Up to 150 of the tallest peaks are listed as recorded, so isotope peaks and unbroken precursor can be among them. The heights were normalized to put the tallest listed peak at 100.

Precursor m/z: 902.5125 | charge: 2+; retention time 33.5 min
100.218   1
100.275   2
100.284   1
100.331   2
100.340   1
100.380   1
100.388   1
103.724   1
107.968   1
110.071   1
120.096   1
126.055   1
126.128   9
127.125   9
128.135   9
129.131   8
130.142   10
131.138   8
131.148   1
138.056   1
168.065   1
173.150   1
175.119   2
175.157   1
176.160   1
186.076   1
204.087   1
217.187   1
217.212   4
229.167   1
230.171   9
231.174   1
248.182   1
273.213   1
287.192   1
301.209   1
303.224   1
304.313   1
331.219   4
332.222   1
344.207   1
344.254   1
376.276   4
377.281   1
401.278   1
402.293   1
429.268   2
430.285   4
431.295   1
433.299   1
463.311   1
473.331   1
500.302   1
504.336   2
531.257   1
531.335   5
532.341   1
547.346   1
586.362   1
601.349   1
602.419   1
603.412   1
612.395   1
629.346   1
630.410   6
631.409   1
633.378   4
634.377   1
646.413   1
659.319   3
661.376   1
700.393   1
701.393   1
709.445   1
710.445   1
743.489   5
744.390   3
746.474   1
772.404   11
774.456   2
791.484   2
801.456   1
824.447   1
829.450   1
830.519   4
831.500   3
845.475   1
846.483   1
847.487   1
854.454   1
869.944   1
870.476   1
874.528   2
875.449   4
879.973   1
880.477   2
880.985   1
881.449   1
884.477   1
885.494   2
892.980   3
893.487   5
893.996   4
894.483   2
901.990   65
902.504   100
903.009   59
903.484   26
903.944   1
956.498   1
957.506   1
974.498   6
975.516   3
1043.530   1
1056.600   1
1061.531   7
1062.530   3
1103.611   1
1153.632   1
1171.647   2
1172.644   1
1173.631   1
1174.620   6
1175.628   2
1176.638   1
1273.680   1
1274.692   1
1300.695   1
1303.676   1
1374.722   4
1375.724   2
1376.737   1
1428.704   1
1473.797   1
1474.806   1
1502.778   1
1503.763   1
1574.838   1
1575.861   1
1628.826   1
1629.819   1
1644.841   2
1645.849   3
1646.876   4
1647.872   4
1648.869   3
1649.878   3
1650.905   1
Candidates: {"(+229.16)-TVTVISPEDEQK(+229.16)": "99%"}
Calculated mass: 1803.0031 Da
Share of listed intensity explained: 58%
Cleavages seen: 10 of 11
Source protein: SBF1/SBF2 domain-containing protein (6430548M08Rikl, A6IZL7)
Protein positions: 270-281
Taxon: Rattus norvegicus
Residues whose order the peaks leave open: P7-E8
Fragment annotation: 902.50 parent++; 903.01 parent++ isotope; 130.14 reporter; 128.14 reporter; 126.13 reporter; 127.13 reporter; 230.17 tag ion; 131.14 reporter; 129.13 reporter; 1061.53 y7+; 974.50 y6+; 630.41 b4+; 1174.62 y8+; 743.49 b5+; 531.34 b3+; 633.38 y3+; 830.52 b6+; 331.22 b1+; 430.29 b2+; 376.28 y1+; 1374.72 y10+; 1062.53 y7+ isotope; 1175.63 y8+ isotope; 1375.72 y10+ isotope; 1171.65 b9+; 504.34 y2+; 612.40 b4-H2O+; 1273.68 y9+; 631.41 b4+ isotope; 957.51 y6-H2O+ isotope; 956.50 y6-H2O+; 402.29 a2+; 231.17 tag ion isotope; 1474.81 y11+ isotope; 634.38 y3+ isotope; 1473.80 y11+; 1176.64 y8+ 2nd isotope; 303.22 a1+; 1172.64 b9+ isotope; 1043.53 y7-H2O+; 532.34 b3+ isotope; 1153.63 b9-H2O+; 1056.60 b8+; 1300.70 b10+; 377.28 y1+ isotope; 1274.69 y9+ isotope; 1376.74 y10+ 2nd isotope; 131.15 reporter; 332.22 b1+ isotope

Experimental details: This sample is of Rattus norvegicus origin. Enzyme used for proteolysis: trypsin. Acquired on Q Exactive HF with HCD.